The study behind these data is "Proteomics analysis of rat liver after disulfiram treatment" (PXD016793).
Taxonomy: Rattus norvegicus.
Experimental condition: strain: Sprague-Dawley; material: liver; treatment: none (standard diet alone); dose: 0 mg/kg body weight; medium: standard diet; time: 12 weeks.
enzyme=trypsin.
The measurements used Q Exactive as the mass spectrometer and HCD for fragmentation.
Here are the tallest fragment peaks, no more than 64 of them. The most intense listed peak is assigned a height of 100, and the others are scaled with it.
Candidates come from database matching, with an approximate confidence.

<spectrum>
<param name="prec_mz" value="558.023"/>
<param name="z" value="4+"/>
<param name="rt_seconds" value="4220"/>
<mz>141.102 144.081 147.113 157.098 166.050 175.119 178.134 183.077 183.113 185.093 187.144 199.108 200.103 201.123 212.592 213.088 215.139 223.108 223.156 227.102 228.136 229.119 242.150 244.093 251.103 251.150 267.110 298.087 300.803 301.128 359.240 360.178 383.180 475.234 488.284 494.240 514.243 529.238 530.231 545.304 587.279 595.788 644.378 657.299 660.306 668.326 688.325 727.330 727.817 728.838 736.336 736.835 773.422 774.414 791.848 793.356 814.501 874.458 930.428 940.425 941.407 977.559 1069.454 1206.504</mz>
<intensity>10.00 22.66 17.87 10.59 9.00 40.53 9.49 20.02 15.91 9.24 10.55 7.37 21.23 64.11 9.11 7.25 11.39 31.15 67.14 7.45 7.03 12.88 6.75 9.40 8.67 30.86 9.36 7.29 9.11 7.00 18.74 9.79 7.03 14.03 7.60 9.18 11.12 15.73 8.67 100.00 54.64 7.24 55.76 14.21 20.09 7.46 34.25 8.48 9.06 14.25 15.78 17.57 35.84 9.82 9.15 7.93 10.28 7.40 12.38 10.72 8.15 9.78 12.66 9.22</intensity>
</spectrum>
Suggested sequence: HIDGAYVYRN[Deamidated]EHEVGEAIR (95%)
Mods: deamidation on N10
Molecular formula: C97H145N29O32
Theoretical neutral mass: 2228.0610 Da
Share of listed intensity explained: 54%
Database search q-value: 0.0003
Source protein: Aldo-keto reductase family 1 member D1 (Akr1d1, P31210)
Protein positions: 50-68
Organism: Rattus norvegicus
Measured neutral mass: 2228.063 Da
Fragment ions: 157.098: int(VG) | 175.119: y1 | 201.123: int(ID-CO) | 223.156: a2 | 229.119: int(ID) | 244.093: int(DGA) | 251.150: b2 | 267.110: int(EH) | 359.240: y3 | 488.284: y4 | 494.240: b5 | 529.238: b13^3 | 545.304: y5 | 587.279: b10-NH3^2 | 595.788: b10^2 | 644.378: y6 | 657.299: b6 | 660.306: b11^2 | 728.838: b12^2 | 773.422: y7 | 793.356: b13^2